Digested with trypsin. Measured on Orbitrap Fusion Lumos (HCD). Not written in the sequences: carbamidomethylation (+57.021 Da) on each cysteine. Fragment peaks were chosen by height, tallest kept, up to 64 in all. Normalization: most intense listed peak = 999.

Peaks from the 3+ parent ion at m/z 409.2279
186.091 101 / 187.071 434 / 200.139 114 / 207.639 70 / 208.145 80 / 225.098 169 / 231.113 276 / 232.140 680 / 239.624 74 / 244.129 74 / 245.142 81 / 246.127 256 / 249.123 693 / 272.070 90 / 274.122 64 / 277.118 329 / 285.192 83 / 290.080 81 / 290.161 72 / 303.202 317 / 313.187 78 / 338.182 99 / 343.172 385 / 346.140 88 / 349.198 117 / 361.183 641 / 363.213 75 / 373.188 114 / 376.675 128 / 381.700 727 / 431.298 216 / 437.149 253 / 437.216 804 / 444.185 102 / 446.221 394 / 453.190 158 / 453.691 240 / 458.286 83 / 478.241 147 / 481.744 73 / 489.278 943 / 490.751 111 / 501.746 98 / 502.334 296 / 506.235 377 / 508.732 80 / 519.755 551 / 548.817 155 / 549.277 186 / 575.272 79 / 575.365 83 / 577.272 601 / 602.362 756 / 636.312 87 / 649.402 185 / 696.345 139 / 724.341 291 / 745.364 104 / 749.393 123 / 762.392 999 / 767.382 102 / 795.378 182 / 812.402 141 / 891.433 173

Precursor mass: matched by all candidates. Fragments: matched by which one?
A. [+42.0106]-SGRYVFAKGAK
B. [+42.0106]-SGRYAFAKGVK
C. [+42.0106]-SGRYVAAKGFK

B

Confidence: 99%
Interpreted peaks: {"187.071": "b2", "207.639": "y4-NH3(2+)", "285.192": "y3-H2O", "303.202": "y3", "343.172": "b3", "431.298": "y4", "478.241": "a4", "481.744": "b9-H2O(2+)", "490.751": "b9(2+)", "502.334": "y5", "506.235": "b4", "548.817": "y10(2+)", "549.277": "a5", "577.272": "b5", "649.402": "y6", "696.345": "a6", "724.341": "b6", "767.382": "a7", "795.378": "b7"}